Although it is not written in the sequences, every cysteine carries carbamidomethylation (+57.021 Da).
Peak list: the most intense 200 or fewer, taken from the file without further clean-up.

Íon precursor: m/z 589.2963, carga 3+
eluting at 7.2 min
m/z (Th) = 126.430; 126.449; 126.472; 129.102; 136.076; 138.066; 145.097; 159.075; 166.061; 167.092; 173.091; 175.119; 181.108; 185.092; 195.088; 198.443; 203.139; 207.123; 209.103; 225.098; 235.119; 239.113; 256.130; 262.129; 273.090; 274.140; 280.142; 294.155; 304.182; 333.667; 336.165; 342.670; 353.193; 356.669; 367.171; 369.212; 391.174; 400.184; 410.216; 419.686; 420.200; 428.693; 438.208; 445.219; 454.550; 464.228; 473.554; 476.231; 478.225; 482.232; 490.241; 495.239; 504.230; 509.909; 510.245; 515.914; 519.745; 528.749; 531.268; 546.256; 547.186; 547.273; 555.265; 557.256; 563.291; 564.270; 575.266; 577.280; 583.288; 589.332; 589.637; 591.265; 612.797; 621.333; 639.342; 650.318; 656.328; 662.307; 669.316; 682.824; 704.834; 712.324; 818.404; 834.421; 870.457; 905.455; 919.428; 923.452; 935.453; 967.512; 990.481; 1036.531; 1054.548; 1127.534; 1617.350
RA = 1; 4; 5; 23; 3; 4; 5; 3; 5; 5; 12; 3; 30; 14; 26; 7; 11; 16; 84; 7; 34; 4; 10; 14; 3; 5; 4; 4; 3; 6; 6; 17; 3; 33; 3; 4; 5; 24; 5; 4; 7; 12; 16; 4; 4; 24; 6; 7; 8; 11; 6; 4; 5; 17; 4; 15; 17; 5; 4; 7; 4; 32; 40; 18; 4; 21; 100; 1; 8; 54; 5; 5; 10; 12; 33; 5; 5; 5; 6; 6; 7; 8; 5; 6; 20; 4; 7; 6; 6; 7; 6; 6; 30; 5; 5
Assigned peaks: y2 +AL = 203.139; y3 +T = 304.182; y6 +PHT = 639.342; y10 = 967.512; y11 +S = 1054.548; b2 +HA = 209.103; b3 +A = 280.142; b5 +TG = 438.208; b6 +H = 575.266; b7 +H = 712.324; b7^2 = 356.669; b8^2 +S = 400.184; b9^2 +G = 428.693; b10^2 +V = 478.225; b11^2 +T = 528.749; b12 +A = 1127.534; b12^2 = 564.270; b13^2 +P = 612.797; y6-H2O = 621.333; y11-H2O = 1036.531; b3-H2O = 262.129; b5-H2O = 420.200; b6-H2O = 557.256; b8-H2O^2 = 391.174; b9-H2O^2 = 419.686; b11-H2O^2 = 519.745; b12-H2O^2 = 555.265; a2 = 181.108; a5 = 410.216; a6 = 547.273; p-H2O^3 = 583.288; int. AT-CO = 145.097; int. TG = 159.075; int. GH-CO = 167.092; int. AT = 173.091; int. GH = 195.088; int. PH-CO = 207.123; int. HS = 225.098; int. PH = 235.119; int. HT = 239.113; int. TTA-H2O = 256.130; int. TTA = 274.140; int. PHT = 336.165; int. ATGH = 367.171; int. VTAP = 369.212
Matches: {"HAATGHHSGVTAPHTTAL": "99%"}
Mods: none | Monoisotopic mass: 1764.8656 Da | Mass error: +0.8 ppm | Intensity explained: 66% | Backbone bonds with an ion: 13 of 17 | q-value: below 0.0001 | Termini: one end was not made by the enzyme | Order not shown by the fragments: H1-A2, T4-G5, H14-T15, A17-L18

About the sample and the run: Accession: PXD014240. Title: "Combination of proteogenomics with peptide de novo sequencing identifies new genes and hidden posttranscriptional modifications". The sample is from Sordaria macrospora. Conditions of this sample: strain: R19027 (wild type); genotype: wild type; genome: PRJNA391581; material: mycelium; time: 7 days; medium: BMM liquid medium; method: trypsin digestion, pH 8. Protein digestion was performed with trypsin.